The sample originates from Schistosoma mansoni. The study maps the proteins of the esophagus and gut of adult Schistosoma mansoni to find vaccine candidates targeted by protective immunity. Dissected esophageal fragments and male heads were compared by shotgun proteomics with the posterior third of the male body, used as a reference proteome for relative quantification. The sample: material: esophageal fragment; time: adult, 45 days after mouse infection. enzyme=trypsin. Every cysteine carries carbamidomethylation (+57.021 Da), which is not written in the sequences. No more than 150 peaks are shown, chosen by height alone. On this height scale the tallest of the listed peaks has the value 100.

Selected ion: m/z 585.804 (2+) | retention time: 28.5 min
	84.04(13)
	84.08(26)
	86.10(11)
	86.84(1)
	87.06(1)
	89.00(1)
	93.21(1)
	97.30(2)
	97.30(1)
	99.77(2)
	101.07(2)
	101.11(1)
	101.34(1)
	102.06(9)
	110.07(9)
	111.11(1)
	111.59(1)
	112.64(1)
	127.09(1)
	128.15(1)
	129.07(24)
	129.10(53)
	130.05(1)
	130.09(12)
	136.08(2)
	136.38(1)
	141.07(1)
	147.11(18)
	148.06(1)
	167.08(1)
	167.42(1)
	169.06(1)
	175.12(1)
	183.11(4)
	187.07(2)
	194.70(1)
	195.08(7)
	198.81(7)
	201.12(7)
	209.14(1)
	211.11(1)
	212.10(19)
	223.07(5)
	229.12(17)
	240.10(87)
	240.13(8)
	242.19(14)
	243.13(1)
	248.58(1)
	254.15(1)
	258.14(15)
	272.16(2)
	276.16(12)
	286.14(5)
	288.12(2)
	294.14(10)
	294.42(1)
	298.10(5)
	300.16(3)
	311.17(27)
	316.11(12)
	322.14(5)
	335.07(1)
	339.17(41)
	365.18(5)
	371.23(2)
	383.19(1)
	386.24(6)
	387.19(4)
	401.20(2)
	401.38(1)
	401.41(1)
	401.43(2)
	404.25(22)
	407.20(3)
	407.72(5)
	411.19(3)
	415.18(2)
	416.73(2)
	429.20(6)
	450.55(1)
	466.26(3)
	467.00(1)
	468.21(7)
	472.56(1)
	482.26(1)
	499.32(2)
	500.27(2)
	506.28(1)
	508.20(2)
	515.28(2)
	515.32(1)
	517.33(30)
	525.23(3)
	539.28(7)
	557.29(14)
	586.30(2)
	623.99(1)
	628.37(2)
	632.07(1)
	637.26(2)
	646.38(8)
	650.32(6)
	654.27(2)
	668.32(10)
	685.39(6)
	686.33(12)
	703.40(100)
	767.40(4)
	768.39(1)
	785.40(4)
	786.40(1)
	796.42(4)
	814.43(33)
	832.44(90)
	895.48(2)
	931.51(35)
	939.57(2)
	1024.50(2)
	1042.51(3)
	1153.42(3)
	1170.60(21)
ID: [-17.0265]-QQVEGELKEK - high
Mods: cyclisation to pyroglutamate on the N-terminus | Share of listed intensity explained: 79% | Backbone bonds with an ion: 8 of 9 | Residues the ladder does not order: Q1-Q2
Fragment annotation:
  703.40 y6
  832.44 y7
  240.10 b2
  129.10 y1-H2O
  339.17 b3
  931.51 y8
  814.43 y7-H2O
  517.33 y4
  311.17 a3
  84.08 imm(K-NH3)
  404.25 y3
  1170.60 p
  212.10 a2
  147.11 y1
  229.12 internal-VE
  258.14 y2-H2O
  242.19 internal-LK
  84.04 a1
  130.09 y1-NH3
  276.16 y2
  316.11 internal-EGE
  86.10 imm(L/I)
  102.06 imm(E)
  646.38 y5
  201.12 internal-VE-CO
  468.21 b4
  386.24 y3-H2O
  429.20 internal-EGEL
  685.39 y6-H2O
  286.14 internal-VEG
  322.14 b3-NH3
  298.10 internal-EGE-H2O
  407.72 y7-H2O 2+
  223.07 b2-NH3
  300.16 internal-GEL
  466.26 y8 2+
  525.23 b5
  500.27 internal-ELKE
  628.37 y5-H2O
  415.18 internal-VEGE
  101.07 imm(Q)
  1024.50 b9
  416.73 y7 2+
  187.07 internal-EG
  499.32 y4-H2O
  508.20 b5-NH3
  371.23 internal-ELK
  654.27 b6
  101.11 imm(K)
  243.13 internal-EL
  169.06 internal-EG-H2O
  211.11 internal-VE-H2O